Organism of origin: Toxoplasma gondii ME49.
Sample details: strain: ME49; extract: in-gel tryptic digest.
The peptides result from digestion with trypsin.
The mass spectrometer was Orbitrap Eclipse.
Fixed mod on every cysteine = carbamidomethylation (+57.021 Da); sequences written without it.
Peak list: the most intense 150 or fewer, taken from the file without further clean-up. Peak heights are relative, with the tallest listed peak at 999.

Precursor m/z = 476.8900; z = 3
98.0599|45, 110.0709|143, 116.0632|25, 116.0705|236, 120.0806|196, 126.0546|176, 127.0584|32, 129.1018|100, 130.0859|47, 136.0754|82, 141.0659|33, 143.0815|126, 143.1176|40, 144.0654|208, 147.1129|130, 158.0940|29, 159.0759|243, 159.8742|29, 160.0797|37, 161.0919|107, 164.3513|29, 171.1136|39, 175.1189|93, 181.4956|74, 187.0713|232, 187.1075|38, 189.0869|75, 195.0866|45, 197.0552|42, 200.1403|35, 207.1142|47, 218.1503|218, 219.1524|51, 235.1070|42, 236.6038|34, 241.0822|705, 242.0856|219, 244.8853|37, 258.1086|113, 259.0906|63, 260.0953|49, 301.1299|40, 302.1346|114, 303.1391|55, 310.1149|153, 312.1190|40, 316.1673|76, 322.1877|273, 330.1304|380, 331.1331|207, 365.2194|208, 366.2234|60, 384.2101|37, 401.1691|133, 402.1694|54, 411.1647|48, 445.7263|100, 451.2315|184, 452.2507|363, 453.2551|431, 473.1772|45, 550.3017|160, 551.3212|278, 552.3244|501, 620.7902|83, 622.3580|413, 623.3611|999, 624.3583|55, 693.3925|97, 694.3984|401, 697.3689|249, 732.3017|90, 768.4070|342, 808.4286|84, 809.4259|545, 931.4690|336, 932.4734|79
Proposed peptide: STDGHYAFVEFR, 0.99
Mods: none | Elemental formula: C65H89N17O20 | Error: +0.8 ppm | Matched intensity: 23% | Cleavages seen: 8 of 11 | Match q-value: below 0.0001 | From protein: Splicing factor U2AF protein (TGME49_308920, A0A125YHH5) | Location: 222-233 | Protein's organism: Toxoplasma gondii
Ion assignments:
| m/z | ion |
|---|---|
| 768.4070 | y6 |
| 931.4690 | y7 |
| 322.1877 | y2 |
| 697.3689 | y5 |
| 120.0806 | immonium F |
| 451.2315 | y3 |
| 550.3017 | y4 |
| 310.1149 | DGH internal |
| 110.0709 | immonium H |
| 161.0919 | a2 |
| 175.1189 | y1 |
| 732.3017 | b7 |
| 620.7902 | y10++ |
| 136.0754 | immonium Y |
| 932.4734 | y7 isotope |
| 189.0869 | b2 |
| 411.1647 | TDGH internal |
| 473.1772 | DGHY internal |
| 158.0940 | y1-NH3 |